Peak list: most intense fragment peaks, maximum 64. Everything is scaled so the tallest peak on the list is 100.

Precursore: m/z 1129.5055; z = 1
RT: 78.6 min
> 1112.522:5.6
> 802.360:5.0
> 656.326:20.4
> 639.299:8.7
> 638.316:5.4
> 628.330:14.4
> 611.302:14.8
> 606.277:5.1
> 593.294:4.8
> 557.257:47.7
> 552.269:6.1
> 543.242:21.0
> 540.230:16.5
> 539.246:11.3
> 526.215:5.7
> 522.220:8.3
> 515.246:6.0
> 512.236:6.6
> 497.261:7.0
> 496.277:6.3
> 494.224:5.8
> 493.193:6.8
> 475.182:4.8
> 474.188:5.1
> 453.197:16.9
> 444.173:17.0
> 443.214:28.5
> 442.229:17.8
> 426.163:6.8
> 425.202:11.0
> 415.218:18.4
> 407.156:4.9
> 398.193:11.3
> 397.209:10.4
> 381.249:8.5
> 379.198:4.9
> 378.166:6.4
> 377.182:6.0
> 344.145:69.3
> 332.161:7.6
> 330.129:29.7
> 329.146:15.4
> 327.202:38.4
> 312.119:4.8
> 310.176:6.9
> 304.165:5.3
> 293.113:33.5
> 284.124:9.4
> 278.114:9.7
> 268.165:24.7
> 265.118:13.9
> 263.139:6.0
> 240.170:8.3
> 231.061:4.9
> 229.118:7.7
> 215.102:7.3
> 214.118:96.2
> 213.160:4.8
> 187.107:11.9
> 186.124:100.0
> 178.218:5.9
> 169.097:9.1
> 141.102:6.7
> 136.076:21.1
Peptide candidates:
1. NVLDDVYEY	0.99
Modifications: none; Formula: C51H72N10O19; Intensity explained: 65%; Cleavages seen: 5 of 8; Organism: Homo sapiens; Measured neutral mass: 1128.498 Da
Matched peaks: 186.12 -> a2, 214.12 -> b2, 344.15 -> internal-LDD, 557.26 -> b5, 327.20 -> b3, 293.11 -> y2-H2O, 330.13 -> internal-DDV, 443.21 -> internal-VLDD, 136.08 -> immonium Y, 656.33 -> b6, 442.23 -> b4, 540.23 -> b5-NH3, 628.33 -> a6, 187.11 -> internal-DV-CO, 539.25 -> b5-H2O, 425.20 -> b4-NH3, 639.30 -> b6-NH3, 229.12 -> internal-LD, 215.10 -> internal-DV, 493.19 -> internal-DDVY, 378.17 -> internal-DVY, 263.14 -> internal-VY, 638.32 -> b6-H2O, 474.19 -> y3, 802.36 -> b7-NH3, 231.06 -> internal-DD, 213.16 -> internal-VL

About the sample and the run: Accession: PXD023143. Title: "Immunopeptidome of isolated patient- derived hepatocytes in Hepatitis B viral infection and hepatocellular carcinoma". Taxon: Homo sapiens. Keep in mind that nobody digested this sample with a protease before measuring it. Peptides were fragmented with HCD and the spectra were recorded on Orbitrap Fusion Lumos.